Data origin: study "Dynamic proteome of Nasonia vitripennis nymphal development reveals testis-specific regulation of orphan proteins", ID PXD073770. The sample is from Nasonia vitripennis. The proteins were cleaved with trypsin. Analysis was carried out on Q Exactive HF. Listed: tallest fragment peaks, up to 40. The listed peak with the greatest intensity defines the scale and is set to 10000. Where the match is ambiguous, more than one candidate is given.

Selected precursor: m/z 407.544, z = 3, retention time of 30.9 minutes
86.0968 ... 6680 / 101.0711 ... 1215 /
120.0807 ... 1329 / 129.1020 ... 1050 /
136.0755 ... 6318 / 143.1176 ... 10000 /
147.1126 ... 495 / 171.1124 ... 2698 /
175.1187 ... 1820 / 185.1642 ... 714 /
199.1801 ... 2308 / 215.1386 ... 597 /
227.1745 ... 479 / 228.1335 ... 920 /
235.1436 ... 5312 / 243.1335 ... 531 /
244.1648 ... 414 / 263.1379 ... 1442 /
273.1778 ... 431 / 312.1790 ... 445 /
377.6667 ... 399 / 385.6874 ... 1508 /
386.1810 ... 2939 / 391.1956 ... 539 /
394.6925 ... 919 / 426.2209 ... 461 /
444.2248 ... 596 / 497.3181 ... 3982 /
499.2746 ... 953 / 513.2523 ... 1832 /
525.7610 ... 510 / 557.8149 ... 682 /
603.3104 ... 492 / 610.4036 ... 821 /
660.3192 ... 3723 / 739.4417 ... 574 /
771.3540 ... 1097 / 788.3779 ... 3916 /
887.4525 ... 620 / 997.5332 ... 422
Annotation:
m/z 101.0711: imm. Q
m/z 120.0807: imm. F
m/z 136.0755: imm. Y
m/z 143.1176: a2+
m/z 171.1124: b2+
m/z 175.1187: y1+
m/z 228.1335: VQ internal
m/z 235.1436: VY-CO internal
m/z 263.1379: VY internal
m/z 312.1790: y2+
m/z 385.6874: y6-H2O++
m/z 386.1810: y6-NH3++
m/z 391.1956: YVQ internal
m/z 394.6925: y6++
m/z 426.2209: y3+
m/z 444.2248: y7++
m/z 513.2523: y4+
m/z 525.7610: y8++
m/z 660.3192: y5+
m/z 771.3540: y6-NH3+
m/z 788.3779: y6+
m/z 887.4525: y7+
Shortlist:
1. AVYVQFSNHR (confident)
Modifications: none
Chemical formula: C55H81N17O15
Calculated monoisotopic mass: 1219.6098 Da
Backbone bonds with an ion: 8 of 9
Observed mass: 1219.610 Da
Stretches of unproven order: A1-V2